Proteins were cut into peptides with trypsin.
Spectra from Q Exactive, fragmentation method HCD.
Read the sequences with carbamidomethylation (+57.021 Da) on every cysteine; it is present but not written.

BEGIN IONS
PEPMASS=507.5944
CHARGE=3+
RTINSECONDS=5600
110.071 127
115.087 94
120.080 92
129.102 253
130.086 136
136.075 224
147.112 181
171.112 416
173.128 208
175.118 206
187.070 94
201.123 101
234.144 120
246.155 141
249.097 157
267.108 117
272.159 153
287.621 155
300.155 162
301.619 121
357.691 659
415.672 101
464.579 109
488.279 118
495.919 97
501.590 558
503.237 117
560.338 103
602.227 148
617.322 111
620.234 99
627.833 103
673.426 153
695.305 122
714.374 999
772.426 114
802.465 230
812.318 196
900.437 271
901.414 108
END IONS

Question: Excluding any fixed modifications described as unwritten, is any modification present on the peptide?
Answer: Modifications to report: none.

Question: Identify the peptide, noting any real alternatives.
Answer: EHESHVEIVNLSK
Confidence in the match: 0.99

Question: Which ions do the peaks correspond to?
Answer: {"H immonium": 110.071, "y1-H2O": 129.102, "y1-NH3": 130.086, "y1": 147.112, "y2": 234.144, "b2-H2O": 249.097, "b2": 267.108, "y5-NH3^2": 272.159, "b5-H2O^2": 301.619, "b7-H2O^2": 415.672, "y12^3": 464.579, "precursor-H2O^3": 501.590, "y5": 560.338, "b5-H2O": 602.227, "b5": 620.234, "y11^2": 627.833, "y6": 673.426, "y7": 802.465}